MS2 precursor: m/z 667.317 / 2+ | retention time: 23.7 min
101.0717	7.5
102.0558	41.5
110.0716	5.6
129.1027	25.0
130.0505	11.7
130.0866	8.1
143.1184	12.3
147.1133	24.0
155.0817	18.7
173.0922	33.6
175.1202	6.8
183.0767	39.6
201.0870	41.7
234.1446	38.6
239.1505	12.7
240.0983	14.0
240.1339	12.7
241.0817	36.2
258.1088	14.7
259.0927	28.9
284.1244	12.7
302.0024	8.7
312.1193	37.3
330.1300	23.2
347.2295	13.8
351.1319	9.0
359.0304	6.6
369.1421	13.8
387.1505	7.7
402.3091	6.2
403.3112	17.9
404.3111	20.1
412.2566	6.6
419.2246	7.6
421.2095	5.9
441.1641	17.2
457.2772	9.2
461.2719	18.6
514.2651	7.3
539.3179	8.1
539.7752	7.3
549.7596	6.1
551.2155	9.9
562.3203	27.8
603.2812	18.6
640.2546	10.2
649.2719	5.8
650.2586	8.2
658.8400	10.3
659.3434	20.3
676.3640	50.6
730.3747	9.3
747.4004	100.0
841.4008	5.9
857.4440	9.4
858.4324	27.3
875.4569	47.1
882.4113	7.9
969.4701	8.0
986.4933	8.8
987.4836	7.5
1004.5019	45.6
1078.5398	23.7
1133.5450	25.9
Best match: EAEEQANTNLSK (almost certain)
Chemical formula: C53H88N16O24 | Matched intensity: 73% | Observed mass: 1332.619 Da | Order taken from the database: E1-A2
Annotation:
- y7, 747.4004
- y6, 676.3640
- y8, 875.4569
- y9, 1004.5019
- b2, 201.0870
- a1, 102.0558
- b2-H2O, 183.0767
- y2, 234.1446
- b3-H2O, 312.1193
- EE-H2O internal, 241.0817
- a2, 173.0922
- EE internal, 259.0927
- y5, 562.3203
- y8-NH3, 858.4324
- y10, 1133.5450
- y1-H2O, 129.1027
- y1, 147.1133
- b3, 330.1300
- y6-NH3, 659.3434
- y4, 461.2719
- b4-H2O, 441.1641
- EQ internal, 258.1088
- EQ-H2O internal, 240.0983
- y3, 347.2295
- EEQ-H2O internal, 369.1421
- b6-H2O, 640.2546
- y8-H2O, 857.4440
- y7-NH3, 730.3747
- y9-H2O, 986.4933
- y1-NH3, 130.0866
- EEQ internal, 387.1505
- y9-NH3, 987.4836
- imm Q, 101.0717

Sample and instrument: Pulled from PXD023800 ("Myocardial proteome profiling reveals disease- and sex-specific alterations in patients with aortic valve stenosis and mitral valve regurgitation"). Material from Homo sapiens was analysed. Conditions of this sample: run type: pooled QC; method: Q Exactive HF-X, label-free data-dependent acquisition, unfractionated. Digestion was done with trypsin. Fragmentation used: HCD.